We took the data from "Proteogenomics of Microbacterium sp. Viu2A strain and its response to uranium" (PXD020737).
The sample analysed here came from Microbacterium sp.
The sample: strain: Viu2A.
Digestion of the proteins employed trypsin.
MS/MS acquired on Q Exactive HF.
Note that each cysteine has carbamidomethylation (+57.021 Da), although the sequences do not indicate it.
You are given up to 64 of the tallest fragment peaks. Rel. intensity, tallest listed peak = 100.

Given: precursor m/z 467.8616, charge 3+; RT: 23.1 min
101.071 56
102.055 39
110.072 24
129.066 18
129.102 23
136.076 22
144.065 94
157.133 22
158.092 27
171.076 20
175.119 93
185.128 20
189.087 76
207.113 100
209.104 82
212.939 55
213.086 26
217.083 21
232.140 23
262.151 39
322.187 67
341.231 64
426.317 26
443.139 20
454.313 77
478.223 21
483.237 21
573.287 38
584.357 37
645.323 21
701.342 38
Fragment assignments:
H immonium 110.072
y1-NH3 158.092
y1 175.119
a2 189.087
b2 217.083
y2 232.140
int(PDDD) 443.139
y4 483.237
Interpretation: DTPDDDIM[Oxidation]NHGR
Assignment confidence: good, 90%
Other contenders: none close
Formula: C54H84N18O24S
Monoisotopic mass: 1400.5627 Da
Precursor mass error: +0.2 ppm
Share of listed intensity explained: 23%
Bonds covered: 4 of 11
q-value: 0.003
Stretches of unproven order: D1-T2, P3-M8, N9-H10